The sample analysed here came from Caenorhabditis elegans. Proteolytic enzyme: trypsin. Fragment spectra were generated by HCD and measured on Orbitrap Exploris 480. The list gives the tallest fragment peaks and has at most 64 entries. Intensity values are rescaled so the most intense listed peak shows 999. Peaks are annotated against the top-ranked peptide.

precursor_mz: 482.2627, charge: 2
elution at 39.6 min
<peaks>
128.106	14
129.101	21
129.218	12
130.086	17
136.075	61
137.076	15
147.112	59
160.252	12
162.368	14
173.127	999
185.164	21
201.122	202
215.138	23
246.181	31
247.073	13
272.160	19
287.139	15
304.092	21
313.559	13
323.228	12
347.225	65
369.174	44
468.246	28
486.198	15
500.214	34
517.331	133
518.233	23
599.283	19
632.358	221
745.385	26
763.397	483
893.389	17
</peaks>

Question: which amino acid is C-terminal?
Lysine [K].

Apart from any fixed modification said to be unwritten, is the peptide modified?
Negative.

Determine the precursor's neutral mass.
962.511 Da; that is (m/z − 1.00728) times 2.

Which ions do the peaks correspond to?
129.101 y1-18; 130.086 y1-17; 147.112 y1; 173.127 a2; 201.122 b2; 215.138 internal-LT; 246.181 y2; 247.073 internal-MD; 272.160 internal-GLT; 304.092 internal-MDG; 347.225 y3; 486.198 b5-18; 517.331 y5; 599.283 b6-18; 632.358 y6; 745.385 y7-18; 763.397 y7

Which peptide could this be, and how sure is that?
SLMDGLTVK
Reliability: high, 99%
Other contenders: -

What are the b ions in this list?
b2.